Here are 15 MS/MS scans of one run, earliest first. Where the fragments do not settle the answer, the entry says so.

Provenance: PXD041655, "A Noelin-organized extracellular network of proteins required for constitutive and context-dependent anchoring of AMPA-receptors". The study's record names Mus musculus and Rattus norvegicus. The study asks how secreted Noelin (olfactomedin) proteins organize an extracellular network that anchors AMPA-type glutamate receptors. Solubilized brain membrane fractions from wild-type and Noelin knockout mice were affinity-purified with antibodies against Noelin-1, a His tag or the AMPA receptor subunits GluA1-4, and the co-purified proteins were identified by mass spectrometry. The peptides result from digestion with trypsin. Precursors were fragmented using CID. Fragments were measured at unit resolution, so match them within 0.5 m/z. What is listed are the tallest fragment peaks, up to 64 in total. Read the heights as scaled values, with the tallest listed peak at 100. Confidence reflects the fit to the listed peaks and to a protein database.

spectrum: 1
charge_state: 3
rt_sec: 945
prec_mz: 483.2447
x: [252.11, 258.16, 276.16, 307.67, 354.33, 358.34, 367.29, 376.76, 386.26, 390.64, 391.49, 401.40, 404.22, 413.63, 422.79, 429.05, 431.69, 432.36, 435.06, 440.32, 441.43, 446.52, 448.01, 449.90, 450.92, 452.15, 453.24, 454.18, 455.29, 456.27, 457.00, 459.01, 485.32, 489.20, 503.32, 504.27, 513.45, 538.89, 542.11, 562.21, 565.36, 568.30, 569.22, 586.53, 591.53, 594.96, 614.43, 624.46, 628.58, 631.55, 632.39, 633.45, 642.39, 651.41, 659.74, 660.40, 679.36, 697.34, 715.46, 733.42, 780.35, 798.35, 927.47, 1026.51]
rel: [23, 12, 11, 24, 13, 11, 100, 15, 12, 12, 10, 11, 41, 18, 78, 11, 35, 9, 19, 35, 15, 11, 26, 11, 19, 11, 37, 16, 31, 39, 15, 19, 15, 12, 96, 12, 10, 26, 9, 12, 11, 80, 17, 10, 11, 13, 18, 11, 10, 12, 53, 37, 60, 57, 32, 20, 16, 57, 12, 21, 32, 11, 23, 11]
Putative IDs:
1. EGGKVN[+0.9840]ETEVKEK | 98%
Precursor error: -5.5 ppm
Observed mass: 1446.712 Da
Marked peaks: 258.16 y2-H2O | 276.16 y2 | 358.34 b7++ or y6-H2O++ | 367.29 y6++ | 404.22 y3 | 431.69 y7++ | 440.32 y12+++ | 453.24 b5-H2O | 485.32 y4-H2O | 489.20 y8++ | 503.32 y4 | 504.27 y4 isotope | 538.89 y9++ | 614.43 y5-H2O | 631.55 y11++ | 632.39 y5 | 642.39 b12-H2O++ | 651.41 b12++ | 659.74 y12++ | 733.42 y6

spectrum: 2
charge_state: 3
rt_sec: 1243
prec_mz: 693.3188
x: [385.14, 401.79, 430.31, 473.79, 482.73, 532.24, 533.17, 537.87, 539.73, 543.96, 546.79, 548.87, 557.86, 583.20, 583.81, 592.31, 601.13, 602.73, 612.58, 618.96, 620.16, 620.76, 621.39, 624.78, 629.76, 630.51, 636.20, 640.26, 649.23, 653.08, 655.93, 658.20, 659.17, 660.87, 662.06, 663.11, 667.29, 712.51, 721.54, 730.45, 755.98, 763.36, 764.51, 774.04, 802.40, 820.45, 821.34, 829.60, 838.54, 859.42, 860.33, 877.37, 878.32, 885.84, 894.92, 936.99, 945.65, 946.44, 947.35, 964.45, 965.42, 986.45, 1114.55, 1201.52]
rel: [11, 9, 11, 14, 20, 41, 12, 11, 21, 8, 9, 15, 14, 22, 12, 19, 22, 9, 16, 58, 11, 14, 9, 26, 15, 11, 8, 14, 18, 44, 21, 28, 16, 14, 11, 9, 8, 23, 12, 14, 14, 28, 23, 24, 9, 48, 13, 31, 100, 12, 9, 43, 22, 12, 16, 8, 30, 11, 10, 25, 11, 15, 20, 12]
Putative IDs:
1. TSTLPRN[+0.9840]SGAGASGGSGSGENGR | 75%
2. TSTLPR[+0.9840]NSGAGASGGSGSGENGR | 15%
Observed mass: 2076.935 Da
Marked peaks (top candidate): 482.73 y11++ | 532.24 y5 | 533.17 y5 isotope | 546.79 y13++ | 557.86 b12++ | 629.76 b14++ | 730.45 b17++ | 763.36 y8 | 774.04 b18++ | 802.40 b19++ or y9-H2O | 820.45 y9 | 821.34 y9 isotope | 829.60 y19-H2O++ | 838.54 y19++ | 877.37 y10 | 878.32 y10 isotope | 894.92 y20++ | 945.65 y21++ | 964.45 y11 | 965.42 y11 isotope | 986.45 b10 | 1114.55 b12 | 1201.52 b13

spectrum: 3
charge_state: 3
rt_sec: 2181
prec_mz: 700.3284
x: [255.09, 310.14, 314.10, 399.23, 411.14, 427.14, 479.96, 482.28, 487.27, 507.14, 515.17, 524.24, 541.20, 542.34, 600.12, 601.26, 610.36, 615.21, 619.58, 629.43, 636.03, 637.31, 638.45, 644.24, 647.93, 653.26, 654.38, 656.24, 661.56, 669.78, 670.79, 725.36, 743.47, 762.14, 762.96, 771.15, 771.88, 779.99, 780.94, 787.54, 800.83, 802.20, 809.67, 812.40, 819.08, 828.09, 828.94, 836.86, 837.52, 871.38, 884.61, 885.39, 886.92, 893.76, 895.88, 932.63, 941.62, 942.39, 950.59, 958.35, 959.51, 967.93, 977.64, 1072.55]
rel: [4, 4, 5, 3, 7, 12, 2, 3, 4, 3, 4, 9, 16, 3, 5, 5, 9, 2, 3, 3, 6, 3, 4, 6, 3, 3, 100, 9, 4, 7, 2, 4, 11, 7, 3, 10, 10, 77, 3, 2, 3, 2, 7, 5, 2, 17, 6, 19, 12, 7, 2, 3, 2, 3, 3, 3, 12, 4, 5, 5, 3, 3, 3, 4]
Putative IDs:
1. AQNINPSSSQNSQNFATYK | 99%
Precursor error: -3.9 ppm
Observed mass: 2097.963 Da
Marked peaks: 310.14 y2 | 314.10 b3 | 411.14 y3 | 427.14 b4 | 482.28 y4 | 524.24 b5-NH3 | 541.20 b5 | 542.34 b5 isotope | 610.36 a6 | 644.24 y11++ | 743.47 y6 | 779.99 y14++ | 812.40 b8 | 828.09 y15-H2O++ | 836.86 y15++ | 871.38 y7 | 941.62 y17-H2O++ | 950.59 y17++ | 958.35 y8 | 959.51 y8 isotope | 1072.55 y9

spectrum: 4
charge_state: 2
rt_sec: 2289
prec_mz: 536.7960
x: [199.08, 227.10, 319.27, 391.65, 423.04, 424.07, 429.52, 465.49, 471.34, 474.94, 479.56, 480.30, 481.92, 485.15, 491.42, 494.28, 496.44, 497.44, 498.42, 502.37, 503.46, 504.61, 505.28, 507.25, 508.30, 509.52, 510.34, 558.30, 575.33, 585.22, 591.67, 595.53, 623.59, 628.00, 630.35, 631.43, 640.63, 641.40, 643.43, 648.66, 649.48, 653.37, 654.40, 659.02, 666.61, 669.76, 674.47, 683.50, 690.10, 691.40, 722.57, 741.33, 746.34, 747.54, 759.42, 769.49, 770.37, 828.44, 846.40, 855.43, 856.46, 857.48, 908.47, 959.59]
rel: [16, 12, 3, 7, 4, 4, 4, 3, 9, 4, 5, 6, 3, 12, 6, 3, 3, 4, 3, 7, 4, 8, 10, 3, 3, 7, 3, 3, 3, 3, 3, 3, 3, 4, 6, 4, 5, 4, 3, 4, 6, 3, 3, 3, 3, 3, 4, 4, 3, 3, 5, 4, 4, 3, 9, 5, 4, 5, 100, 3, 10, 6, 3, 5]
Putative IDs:
1. LLST[+27.9949]DPVTAK | 85%
Precursor error: -3.5 ppm
Observed mass: 1071.577 Da
Marked peaks: 199.08 a2 | 227.10 b2 | 319.27 y3 | 471.34 y9-H2O++ | 558.30 b5 | 630.35 y6 | 741.33 y7-H2O | 759.42 y7 | 828.44 y8-H2O | 846.40 y8 | 855.43 b8 | 908.47 b9-H2O | 959.59 y9

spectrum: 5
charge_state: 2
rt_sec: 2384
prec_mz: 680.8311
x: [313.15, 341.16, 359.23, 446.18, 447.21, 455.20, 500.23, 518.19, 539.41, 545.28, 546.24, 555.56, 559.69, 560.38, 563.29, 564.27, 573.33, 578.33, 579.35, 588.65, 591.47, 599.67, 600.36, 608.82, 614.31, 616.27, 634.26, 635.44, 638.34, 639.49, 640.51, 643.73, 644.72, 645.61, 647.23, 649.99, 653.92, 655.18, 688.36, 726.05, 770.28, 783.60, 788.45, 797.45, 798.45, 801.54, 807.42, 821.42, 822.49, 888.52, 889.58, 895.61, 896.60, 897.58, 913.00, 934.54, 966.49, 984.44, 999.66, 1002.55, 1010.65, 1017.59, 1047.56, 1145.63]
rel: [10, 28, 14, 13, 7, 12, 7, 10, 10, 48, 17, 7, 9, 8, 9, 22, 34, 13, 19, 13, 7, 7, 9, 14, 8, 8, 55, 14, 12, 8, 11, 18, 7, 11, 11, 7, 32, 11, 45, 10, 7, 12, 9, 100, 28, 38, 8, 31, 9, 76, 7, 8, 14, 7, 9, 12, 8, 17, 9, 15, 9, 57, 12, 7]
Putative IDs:
1. GSAQESLDTIS[+27.9949]PK | 85%
Precursor error: -3.0 ppm
Observed mass: 1359.648 Da
Marked peaks: 359.23 y3 | 455.20 b5-H2O | 560.38 b6 | 573.33 y5 | 608.82 y11++ | 688.36 y6 | 770.28 b8-H2O | 788.45 b8 | 801.54 y7 | 888.52 y8 | 984.44 b10-H2O | 1002.55 b10 | 1017.59 y9 | 1145.63 y10

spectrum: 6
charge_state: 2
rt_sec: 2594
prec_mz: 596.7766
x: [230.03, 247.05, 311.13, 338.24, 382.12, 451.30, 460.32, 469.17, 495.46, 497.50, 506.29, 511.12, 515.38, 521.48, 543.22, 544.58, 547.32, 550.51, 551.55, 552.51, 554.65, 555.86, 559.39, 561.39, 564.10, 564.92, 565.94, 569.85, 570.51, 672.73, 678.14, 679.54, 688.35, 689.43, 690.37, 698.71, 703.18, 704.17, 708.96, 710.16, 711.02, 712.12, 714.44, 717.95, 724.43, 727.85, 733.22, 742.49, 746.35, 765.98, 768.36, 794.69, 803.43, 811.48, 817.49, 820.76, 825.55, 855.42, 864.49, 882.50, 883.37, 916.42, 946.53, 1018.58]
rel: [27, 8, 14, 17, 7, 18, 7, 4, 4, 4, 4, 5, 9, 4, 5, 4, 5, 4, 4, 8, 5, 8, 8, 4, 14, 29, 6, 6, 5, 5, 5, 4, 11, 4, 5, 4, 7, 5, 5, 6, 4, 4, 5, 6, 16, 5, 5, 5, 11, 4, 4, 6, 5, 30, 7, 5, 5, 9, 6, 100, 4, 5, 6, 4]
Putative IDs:
1. N[+0.9840]MEEEVAITR | 70%
Observed mass: 1191.539 Da
Marked peaks: 230.03 b2-NH3 | 247.05 b2 | 460.32 y4 | 559.39 y5 | 688.35 y6 | 689.43 y6 isotope | 733.22 b6 | 817.49 y7 | 946.53 y8 | 1018.58 b9

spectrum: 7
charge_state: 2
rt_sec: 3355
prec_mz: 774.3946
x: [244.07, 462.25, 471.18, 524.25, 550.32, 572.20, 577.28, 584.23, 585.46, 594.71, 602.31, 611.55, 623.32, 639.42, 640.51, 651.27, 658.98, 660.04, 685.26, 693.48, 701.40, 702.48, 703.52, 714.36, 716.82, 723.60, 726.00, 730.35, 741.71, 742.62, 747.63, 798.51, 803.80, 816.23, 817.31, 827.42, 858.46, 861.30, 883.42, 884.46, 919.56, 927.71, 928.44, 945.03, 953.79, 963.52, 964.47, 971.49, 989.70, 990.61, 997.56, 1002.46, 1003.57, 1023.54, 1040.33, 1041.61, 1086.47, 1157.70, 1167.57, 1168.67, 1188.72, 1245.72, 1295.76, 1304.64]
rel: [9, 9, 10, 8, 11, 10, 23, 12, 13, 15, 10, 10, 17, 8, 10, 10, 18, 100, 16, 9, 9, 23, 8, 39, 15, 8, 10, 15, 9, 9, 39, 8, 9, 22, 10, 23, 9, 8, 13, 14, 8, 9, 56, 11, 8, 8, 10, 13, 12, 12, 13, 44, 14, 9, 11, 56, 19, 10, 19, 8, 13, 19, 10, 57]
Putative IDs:
1. GSSAGFLTLHN[+0.9840]AFPK | 99%
Precursor error: -2.2 ppm
Observed mass: 1546.775 Da
Marked peaks: 244.07 y2 | 462.25 y4 | 577.28 y5 | 602.31 b7-H2O | 623.32 y11++ | 658.98 y12++ | 702.48 y13++ | 714.36 y6 | 827.42 y7 | 928.44 y8 | 971.49 b10 | 1023.54 y9-H2O | 1041.61 y9 | 1086.47 b11 | 1188.72 y10 | 1245.72 y11 | 1304.64 b13

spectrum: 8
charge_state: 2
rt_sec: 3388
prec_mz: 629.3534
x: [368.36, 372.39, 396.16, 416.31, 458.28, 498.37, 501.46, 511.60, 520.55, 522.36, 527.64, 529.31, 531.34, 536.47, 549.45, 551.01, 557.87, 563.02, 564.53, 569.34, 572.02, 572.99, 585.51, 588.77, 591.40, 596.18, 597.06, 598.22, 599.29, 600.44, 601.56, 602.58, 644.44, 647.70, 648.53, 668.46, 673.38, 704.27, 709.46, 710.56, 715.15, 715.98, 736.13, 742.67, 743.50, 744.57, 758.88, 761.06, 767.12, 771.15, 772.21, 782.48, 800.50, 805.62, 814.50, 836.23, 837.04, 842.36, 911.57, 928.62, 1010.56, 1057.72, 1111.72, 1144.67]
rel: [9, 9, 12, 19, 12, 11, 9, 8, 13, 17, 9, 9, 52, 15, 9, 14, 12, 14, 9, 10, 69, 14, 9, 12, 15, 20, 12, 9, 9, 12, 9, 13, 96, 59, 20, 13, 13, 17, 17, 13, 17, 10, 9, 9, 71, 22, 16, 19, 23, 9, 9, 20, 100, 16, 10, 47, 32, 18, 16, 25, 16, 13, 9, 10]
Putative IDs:
1. LSEQGVLDK[+27.9949]LK | 85%
Precursor error: -4.3 ppm
Observed mass: 1256.692 Da
Marked peaks: 372.39 y6++ | 416.31 y3 | 458.28 b4 | 529.31 y9++ | 531.34 y4 | 644.44 y5 | 709.46 b7-H2O | 743.50 y6 | 744.57 y6 isotope | 782.48 y7-H2O | 800.50 y7 | 842.36 b8 | 911.57 y8-NH3 | 928.62 y8 | 1057.72 y9 | 1111.72 b10 | 1144.67 y10

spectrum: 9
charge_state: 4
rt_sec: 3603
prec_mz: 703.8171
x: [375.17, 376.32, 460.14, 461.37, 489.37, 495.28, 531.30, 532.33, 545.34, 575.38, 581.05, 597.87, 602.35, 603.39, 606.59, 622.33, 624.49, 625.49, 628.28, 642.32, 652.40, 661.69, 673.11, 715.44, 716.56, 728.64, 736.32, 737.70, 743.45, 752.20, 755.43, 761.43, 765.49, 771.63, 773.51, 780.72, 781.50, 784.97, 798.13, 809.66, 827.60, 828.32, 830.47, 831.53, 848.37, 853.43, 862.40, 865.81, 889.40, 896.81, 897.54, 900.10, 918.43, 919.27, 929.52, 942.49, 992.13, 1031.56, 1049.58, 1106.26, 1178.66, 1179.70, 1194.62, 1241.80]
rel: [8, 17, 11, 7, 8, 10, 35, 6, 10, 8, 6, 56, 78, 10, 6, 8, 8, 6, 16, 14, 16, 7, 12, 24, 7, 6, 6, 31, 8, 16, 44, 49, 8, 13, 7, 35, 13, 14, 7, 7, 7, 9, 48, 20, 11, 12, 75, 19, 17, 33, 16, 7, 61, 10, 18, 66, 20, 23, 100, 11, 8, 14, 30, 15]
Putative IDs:
1. N[+0.9840]HEMLEGNERYEGYC[+57.0215]VDLAAEIAK | 50%
2. NHEMLEGN[+0.9840]ERYEGYC[+57.0215]VDLAAEIAK | 35%
Observed mass: 2811.239 Da
Marked peaks (top candidate): 460.14 y4 | 531.30 y5 | 532.33 y5 isotope | 545.34 y10++ | 602.35 y6 | 603.39 y6 isotope | 715.44 y7 | 716.56 y7 isotope | 737.70 b18+++ | 743.45 b12-H2O++ | 752.20 b12++ | 755.43 b6 | 780.72 b13++ | 828.32 b21+++ | 830.47 y8 | 831.53 y8 isotope | 853.43 b14-H2O++ | 862.40 b14++ | 865.81 b22+++ | 889.40 b23+++ | 900.10 y23+++ | 929.52 y9 | 942.49 b15++ | 992.13 b16++ or y17-H2O++ | 1049.58 b17++ | 1106.26 b18++ | 1241.80 b21++

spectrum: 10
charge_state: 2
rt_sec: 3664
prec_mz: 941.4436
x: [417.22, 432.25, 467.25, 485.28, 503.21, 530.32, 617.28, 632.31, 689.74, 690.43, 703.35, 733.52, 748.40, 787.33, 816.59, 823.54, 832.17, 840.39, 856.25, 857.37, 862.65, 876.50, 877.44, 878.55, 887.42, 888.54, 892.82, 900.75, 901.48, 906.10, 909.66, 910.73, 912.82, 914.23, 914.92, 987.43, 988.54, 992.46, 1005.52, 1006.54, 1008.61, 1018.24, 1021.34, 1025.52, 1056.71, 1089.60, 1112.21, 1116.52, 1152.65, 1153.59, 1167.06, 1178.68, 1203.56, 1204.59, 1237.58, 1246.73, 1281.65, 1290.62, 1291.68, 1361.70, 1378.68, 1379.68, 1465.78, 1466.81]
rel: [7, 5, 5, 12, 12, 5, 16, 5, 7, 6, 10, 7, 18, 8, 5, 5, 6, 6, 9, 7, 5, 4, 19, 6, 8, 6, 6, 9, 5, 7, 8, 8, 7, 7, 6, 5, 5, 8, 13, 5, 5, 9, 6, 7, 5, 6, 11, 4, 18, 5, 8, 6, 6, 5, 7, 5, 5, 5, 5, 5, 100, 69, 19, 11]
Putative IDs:
1. LSNTSPEFQ[+0.9840]EMSLLER | 55%
2. LSN[+0.9840]TSPEFQEMSLLER | 25%
3. LSNTSPEFQEMSLLER selected as M+1 | 15%
Observed mass: 1880.873 Da
Marked peaks (top candidate): 417.22 y3 | 485.28 b5-H2O | 503.21 b5 | 530.32 y4 | 617.28 y5 | 690.43 y11++ | 748.40 y6 | 876.50 b8 | 877.44 y7 | 878.55 y7 isotope | 987.43 b9-H2O | 1005.52 b9 | 1116.52 b10-H2O | 1237.58 a11 | 1361.70 y11-H2O | 1379.68 y11 | 1465.78 b13

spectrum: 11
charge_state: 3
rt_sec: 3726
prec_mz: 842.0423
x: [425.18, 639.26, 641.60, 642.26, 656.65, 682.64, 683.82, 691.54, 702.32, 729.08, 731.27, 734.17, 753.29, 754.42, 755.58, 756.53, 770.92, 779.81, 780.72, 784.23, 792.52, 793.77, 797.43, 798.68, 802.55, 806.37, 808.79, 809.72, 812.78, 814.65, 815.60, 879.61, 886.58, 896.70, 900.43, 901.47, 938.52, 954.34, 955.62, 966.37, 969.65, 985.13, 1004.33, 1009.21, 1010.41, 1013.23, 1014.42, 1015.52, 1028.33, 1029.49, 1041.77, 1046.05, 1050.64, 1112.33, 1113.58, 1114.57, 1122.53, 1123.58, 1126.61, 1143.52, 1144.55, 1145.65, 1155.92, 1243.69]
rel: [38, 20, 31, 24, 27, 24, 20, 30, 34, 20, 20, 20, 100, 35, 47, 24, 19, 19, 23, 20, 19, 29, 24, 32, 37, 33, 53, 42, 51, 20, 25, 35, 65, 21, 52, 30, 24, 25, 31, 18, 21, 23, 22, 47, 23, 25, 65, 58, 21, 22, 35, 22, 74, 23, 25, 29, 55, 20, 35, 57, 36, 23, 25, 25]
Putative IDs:
1. AGQN[+0.9840]GWHVSAIC[+57.0215]VENFNDVSYR | 90%
2. AGQ[+0.9840]NGWHVSAIC[+57.0215]VENFNDVSYR | 10%
Precursor error: -7.4 ppm
Observed mass: 2523.105 Da
Marked peaks (top candidate): 425.18 y3 | 639.26 y5 | 641.60 b12++ | 691.54 b13++ | 734.17 b7-H2O | 753.29 y6 | 754.42 y6 isotope | 812.78 b15++ | 886.58 b16++ | 900.43 y7 | 901.47 y7 isotope | 938.52 b9 | 955.62 y16++ | 1014.42 y8 | 1050.64 b19++ | 1122.53 b11 | 1123.58 b11 isotope | 1143.52 y9 | 1144.55 y9 isotope

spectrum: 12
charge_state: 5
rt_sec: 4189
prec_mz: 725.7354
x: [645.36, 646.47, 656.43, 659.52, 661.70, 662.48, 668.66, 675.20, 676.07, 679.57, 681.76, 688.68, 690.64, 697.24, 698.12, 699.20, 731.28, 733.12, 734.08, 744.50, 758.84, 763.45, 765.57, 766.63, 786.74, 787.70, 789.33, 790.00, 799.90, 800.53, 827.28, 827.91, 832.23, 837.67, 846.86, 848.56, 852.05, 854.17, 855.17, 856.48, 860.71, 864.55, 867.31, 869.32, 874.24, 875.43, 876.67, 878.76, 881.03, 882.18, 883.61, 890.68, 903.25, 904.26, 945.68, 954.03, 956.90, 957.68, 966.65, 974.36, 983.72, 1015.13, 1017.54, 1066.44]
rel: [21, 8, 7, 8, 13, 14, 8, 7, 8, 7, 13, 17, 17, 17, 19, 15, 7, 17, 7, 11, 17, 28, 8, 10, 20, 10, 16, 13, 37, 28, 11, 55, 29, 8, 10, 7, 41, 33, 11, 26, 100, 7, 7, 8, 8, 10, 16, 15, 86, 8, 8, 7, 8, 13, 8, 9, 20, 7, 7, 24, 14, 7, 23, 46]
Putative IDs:
1. NANQFEGNDRYEGYC[+57.0215]VELAAEIAKHVGYSYR selected as M+1 | 90%
Observed mass: 3623.641 Da (M+1 peak)
Marked peaks: 645.36 y5 | 646.47 y5 isotope | 744.50 y6 | 854.17 y15++ | 875.43 b8 | 983.72 y17++ | 1066.44 y27+++

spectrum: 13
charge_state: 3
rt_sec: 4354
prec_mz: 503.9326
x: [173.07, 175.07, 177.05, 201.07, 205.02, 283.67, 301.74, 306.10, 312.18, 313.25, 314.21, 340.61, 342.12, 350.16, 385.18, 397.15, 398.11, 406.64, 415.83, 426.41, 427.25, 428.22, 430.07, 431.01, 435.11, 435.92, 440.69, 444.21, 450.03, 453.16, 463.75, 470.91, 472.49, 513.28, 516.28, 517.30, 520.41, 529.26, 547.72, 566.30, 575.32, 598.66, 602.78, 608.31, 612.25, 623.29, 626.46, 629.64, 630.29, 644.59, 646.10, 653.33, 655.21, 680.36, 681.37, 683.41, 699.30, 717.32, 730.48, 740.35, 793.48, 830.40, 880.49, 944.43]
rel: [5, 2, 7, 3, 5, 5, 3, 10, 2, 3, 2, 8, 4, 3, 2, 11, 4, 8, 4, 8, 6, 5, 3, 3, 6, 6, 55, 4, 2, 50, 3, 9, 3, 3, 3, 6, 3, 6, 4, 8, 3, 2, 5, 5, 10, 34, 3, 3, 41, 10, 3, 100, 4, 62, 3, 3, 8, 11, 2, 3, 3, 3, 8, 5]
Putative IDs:
1. GFPNTISIGGLFMR | 99%
Precursor error: -3.3 ppm
Observed mass: 1508.776 Da
Marked peaks: 175.07 y1 | 177.05 a2 | 205.02 b2 | 306.10 y2 | 340.61 y6++ | 397.15 y7++ | 406.64 b8-H2O++ | 440.69 y8++ | 444.21 b9++ | 453.16 y3 | 517.30 b5 | 529.26 b11++ | 566.30 y4 | 602.78 b12++ | 612.25 b6-H2O | 623.29 y5 | 630.29 b6 | 644.59 y12-H2O++ | 653.33 y12++ | 680.36 y6 | 681.37 y6 isotope | 699.30 b7-H2O | 717.32 b7 | 793.48 y7 | 830.40 b8 | 880.49 y8 | 944.43 b10

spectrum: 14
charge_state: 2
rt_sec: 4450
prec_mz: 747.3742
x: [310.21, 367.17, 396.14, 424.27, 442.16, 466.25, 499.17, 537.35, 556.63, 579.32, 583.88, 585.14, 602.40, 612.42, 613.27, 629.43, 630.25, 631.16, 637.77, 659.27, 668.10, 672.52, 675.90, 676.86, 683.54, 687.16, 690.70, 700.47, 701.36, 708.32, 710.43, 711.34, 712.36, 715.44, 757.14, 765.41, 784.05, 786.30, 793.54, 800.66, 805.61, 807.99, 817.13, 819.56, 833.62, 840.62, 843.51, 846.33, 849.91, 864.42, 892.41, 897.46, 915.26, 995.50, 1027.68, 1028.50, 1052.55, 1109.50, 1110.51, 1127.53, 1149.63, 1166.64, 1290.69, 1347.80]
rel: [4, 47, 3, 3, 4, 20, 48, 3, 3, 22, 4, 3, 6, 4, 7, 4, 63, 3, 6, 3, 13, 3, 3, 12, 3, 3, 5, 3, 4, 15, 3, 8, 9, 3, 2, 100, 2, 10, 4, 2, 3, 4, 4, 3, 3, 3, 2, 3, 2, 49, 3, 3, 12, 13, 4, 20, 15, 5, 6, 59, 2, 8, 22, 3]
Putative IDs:
1. [+27.9949]-IWNGMVGELVYGK | 90%
Precursor error: -3.1 ppm
Observed mass: 1492.734 Da
Marked peaks: 310.21 b2-H2O | 367.17 y3 | 424.27 b3-H2O | 442.16 b3 | 466.25 y4 | 499.17 b4 | 579.32 y5 | 583.88 y11++ | 613.27 b5-NH3 | 630.25 b5 | 631.16 b5 isotope | 668.10 y12-H2O++ | 676.86 y12++ | 701.36 a6 | 708.32 y6 | 711.34 b6-H2O | 712.36 b6-NH3 | 765.41 y7 | 786.30 b7 | 864.42 y8 | 897.46 b8-H2O | 915.26 b8 | 995.50 y9 | 1028.50 b9 | 1052.55 y10 | 1109.50 b10-H2O | 1110.51 b10-NH3 | 1127.53 b10 | 1149.63 y11-NH3 | 1166.64 y11 | 1290.69 b11

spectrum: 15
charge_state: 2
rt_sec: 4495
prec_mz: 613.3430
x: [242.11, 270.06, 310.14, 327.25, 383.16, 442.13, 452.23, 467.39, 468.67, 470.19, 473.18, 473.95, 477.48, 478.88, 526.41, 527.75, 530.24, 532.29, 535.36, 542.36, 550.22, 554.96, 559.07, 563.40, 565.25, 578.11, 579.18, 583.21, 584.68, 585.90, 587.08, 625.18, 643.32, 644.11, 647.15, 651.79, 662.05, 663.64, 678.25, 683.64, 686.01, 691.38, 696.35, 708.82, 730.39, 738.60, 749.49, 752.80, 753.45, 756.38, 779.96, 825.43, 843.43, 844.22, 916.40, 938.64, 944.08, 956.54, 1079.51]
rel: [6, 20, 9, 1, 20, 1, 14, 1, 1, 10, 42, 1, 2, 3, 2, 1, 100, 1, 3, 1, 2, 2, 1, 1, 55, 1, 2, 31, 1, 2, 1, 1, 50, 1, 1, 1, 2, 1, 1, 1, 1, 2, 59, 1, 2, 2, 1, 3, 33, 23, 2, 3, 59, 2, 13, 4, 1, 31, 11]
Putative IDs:
1. [+27.9949]-GAILSLLGYYK | 90%
Precursor error: -3.2 ppm
Observed mass: 1224.671 Da
Marked peaks: 242.11 a3 | 270.06 b3 | 310.14 y2 | 383.16 b4 | 452.23 b5-H2O | 470.19 b5 | 473.18 y3 | 478.88 y8++ | 526.41 y9-H2O++ | 530.24 y4 | 535.36 y9++ | 565.25 b6-H2O | 583.21 b6 | 643.32 y5 | 696.35 b7 | 753.45 b8 | 756.38 y6 | 825.43 y7-H2O | 843.43 y7 | 916.40 b9 | 938.64 y8-H2O | 956.54 y8 | 1079.51 b10